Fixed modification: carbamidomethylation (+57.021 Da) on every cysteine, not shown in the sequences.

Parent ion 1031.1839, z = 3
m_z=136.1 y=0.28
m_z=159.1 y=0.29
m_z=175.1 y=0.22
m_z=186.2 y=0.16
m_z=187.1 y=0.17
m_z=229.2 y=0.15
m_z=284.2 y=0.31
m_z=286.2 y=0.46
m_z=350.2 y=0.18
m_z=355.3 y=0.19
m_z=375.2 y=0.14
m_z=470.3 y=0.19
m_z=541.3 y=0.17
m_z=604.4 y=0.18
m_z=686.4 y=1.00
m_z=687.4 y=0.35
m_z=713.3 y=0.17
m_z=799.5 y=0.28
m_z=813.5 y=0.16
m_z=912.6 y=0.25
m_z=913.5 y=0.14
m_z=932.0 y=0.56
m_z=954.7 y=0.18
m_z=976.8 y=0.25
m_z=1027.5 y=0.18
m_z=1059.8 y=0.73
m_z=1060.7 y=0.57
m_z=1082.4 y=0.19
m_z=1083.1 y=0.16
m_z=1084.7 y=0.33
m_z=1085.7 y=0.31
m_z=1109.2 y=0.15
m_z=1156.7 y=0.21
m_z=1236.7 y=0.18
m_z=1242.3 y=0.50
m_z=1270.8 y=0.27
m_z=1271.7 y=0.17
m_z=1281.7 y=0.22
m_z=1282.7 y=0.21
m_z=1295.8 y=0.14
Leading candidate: SVYVAAPDHIVEWPADAGEGDLLPTLAER
Confidence: fairly confident
Modified residues: none; Theoretical neutral mass: 3090.5298 Da; Error: +0.0 ppm; Backbone bonds with an ion: 11 of 28; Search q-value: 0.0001; Neutral mass: 3090.530 Da
Explained peaks: 175.1 [y1 +R]; 375.2 [y3 +AE]; 686.4 [y6 +PTL]; 799.5 [y7 +L]; 912.6 [y8 +L]; 1027.5 [y9 +D]; 1084.7 [y10 +G]; 1270.8 [y12 +GE]; 187.1 [b2 +SV]; 350.2 [b3 +Y]; 1281.7 [b12]; 286.2 [y2-H2O]; 470.3 [y4-H2O]; 1242.3 [y23-H2O²⁺]; 136.1 [imm Y]; 159.1 [imm W]; 687.4 [y6 isotope]; 913.5 [y8 isotope]; 1271.7 [y12 isotope]; 1282.7 [b12 isotope]

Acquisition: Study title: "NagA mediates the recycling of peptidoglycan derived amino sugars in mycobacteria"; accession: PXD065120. The analysed material came from Mycolicibacterium smegmatis. Conditions of this sample: material: whole cells; medium: Middlebrook 7H9; time: mid-exponential phase (OD600 0.8); genotype: wild type. Enzymatic digestion was performed using trypsin. The measurements were made on Orbitrap Fusion. The fragment scans are low resolution (about ±0.5 m/z).